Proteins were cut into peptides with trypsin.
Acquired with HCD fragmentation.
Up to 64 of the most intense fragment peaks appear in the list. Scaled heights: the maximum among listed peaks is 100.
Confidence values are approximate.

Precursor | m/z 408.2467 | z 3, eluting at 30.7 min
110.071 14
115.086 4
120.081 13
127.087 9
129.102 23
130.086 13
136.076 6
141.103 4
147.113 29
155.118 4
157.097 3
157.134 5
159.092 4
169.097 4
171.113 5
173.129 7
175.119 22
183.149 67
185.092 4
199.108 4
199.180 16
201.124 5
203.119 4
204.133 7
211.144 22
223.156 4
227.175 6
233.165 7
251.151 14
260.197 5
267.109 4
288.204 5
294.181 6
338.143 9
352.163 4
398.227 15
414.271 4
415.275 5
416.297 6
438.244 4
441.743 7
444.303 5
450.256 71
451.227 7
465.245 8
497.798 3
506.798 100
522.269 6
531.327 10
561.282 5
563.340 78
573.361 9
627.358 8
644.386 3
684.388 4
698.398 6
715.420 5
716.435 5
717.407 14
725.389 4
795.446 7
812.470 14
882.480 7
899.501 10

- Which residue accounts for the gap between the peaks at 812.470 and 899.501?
  The residue matching the gap of 87.031 is serine (S), residue mass 87.032.

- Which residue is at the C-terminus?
  The residue is arginine (R).

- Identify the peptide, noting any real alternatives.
  PLISPAAERIR
Estimated probability: 0.99
Lower-ranked matches: none

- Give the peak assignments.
  175.119 y1; 288.204 y2; 444.303 y3; 644.386 y5; 715.420 y6; 812.470 y7; 899.501 y8; 450.256 y8++; 506.798 y9++; 563.340 y10++; 211.144 b2; 627.358 y5-NH3; 698.398 y6-NH3; 795.446 y7-NH3; 398.227 y7-NH3++; 882.480 y8-NH3; 441.743 y8-NH3++; 183.149 a2; 141.103 int PA-CO; 157.097 int SP-CO; 169.097 int PA; 173.129 int IS-CO; 185.092 int SP; 199.180 int LI-CO; 201.124 int IS; 227.175 int LI

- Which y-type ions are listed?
  y1, y2, y3, y5, y6, y7, y8, y9 and y10.

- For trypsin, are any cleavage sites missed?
  1, located after R9.

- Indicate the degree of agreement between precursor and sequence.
  Taking 408.2471 as the calculated m/z, the error equals -0.9 ppm.